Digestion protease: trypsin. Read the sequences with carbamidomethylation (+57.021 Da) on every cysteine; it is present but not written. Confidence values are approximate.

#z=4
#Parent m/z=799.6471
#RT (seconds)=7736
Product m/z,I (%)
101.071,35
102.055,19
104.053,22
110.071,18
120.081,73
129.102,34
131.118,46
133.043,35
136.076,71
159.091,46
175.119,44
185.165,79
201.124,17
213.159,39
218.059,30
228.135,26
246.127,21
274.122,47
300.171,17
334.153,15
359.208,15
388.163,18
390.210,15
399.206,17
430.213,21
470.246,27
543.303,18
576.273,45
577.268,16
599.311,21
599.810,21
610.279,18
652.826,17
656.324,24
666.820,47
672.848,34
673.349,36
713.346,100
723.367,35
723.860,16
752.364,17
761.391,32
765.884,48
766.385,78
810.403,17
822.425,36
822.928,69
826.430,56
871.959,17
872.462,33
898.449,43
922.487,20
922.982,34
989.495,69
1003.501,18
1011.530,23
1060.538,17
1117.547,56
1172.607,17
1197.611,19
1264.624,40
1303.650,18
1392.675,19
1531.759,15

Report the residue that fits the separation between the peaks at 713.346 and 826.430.
The peaks are 113.084 apart, matching leucine or isoleucine (L/I) with residue mass 113.084.

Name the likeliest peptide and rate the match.
ICNLTRPQEGYLMVQQFQYLGWASHR (99%)

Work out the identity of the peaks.
101.071,imm(Q)
102.055,imm(E)
104.053,imm(M)
110.071,imm(H)
120.081,imm(F)
133.043,imm(C(cam))
136.076,imm(Y)
159.091,imm(W)
175.119,y1
228.135,int NL
246.127,a2
274.122,b2
388.163,b3
399.206,y3
470.246,y4
656.324,y5
666.820,b11++
713.346,y6
723.367,b12++
752.364,y12-NH3++
810.403,y13++
826.430,y7
989.495,y8
1117.547,y9
1264.624,y10
1392.675,y11

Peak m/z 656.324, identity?
m/z 656.324, ion y5, the last 5 residues (WASHR), charge 1+.